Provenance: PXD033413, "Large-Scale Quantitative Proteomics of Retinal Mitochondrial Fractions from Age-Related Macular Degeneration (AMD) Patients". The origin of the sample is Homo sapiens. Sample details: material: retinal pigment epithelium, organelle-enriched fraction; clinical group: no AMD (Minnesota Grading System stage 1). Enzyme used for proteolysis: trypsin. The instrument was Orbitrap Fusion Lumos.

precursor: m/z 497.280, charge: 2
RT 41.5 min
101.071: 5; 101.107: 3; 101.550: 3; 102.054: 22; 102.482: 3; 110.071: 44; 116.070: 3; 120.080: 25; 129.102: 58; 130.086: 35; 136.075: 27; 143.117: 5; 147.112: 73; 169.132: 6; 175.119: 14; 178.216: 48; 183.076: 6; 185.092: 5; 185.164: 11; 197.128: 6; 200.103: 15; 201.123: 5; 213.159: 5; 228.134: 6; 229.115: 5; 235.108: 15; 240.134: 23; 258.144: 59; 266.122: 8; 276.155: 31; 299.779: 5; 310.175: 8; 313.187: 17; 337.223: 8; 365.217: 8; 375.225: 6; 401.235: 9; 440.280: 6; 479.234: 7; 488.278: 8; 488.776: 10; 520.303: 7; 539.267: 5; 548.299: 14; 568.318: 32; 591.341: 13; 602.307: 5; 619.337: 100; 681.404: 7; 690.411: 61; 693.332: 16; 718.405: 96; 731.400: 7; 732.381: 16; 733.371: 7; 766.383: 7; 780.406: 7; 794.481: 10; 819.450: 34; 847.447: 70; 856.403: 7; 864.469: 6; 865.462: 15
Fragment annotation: 101.107 [immonium K]; 102.054 [immonium E]; 120.080 [immonium F]; 129.102 [y1-H2O]; 130.086 [y1-NH3]; 147.112 [y1]; 258.144 [y2-H2O]; 276.155 [y2]; 310.175 [b5^2]; 375.225 [y3]; 401.235 [b3]; 488.278 [p-H2O^2]; 520.303 [a4]; 548.299 [b4]; 591.341 [a5]; 602.307 [b5-NH3]; 619.337 [b5]; 690.411 [a6]; 718.405 [b6]; 819.450 [y7-H2O]; 847.447 [b7]
Proposed peptide: RLMFAVEK
Confidence in the match: 98%
Elemental formula: C45H76N12O11S; Matched intensity: 61%; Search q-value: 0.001; Protein: Protein odr-4 homolog (ODR4, Q5SWX8); Position in protein: 110-117; Protein's organism: Homo sapiens; Residues the ladder does not order: R1-M3